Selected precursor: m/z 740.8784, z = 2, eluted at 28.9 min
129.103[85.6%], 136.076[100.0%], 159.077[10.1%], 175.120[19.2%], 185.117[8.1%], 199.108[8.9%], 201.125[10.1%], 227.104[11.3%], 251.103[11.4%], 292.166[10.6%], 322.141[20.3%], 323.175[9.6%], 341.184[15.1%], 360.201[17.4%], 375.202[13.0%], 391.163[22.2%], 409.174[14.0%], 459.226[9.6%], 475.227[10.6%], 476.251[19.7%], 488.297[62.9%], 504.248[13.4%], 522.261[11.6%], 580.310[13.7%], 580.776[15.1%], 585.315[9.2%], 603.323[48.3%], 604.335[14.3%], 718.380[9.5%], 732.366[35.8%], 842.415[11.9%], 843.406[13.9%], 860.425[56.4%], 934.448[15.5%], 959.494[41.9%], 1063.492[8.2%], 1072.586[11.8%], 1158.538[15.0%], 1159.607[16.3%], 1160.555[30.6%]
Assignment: TGYSLVQEN[+0.9840]GQRK
Estimated probability: 99%
Other contenders: n/a
Modifications: deamidation on N9
Molecular formula: C62H101N19O23
Precursor mass error: +7.1 ppm
Bonds covered: 8 of 12
Protein: APOBEC1 complementation factor (A1CF, Q9NQ94)
Residues: 27-39
Precursor neutral mass: 1479.742 Da
Order not shown by the fragments: T1-G2, G10-K13
Peak identities:
488.30,y4+
603.32,y5+
732.37,y6+
860.43,y7+
959.49,y8+
1072.59,y9+
1159.61,y10+
580.31,y10++
159.08,b2+
322.14,b3+
409.17,b4+
522.26,b5+
129.10,y1-H2O+
842.42,y7-H2O+
843.41,y7-NH3+
391.16,b4-H2O+
504.25,b5-H2O+
201.13,internal-SL
251.10,internal-YS
136.08,imm(Y)

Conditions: The sample was sourced from Homo sapiens. Conditions of this sample: method: Q Exactive, LC-MS/MS. Protease for the digest: trypsin. Fragmented using HCD.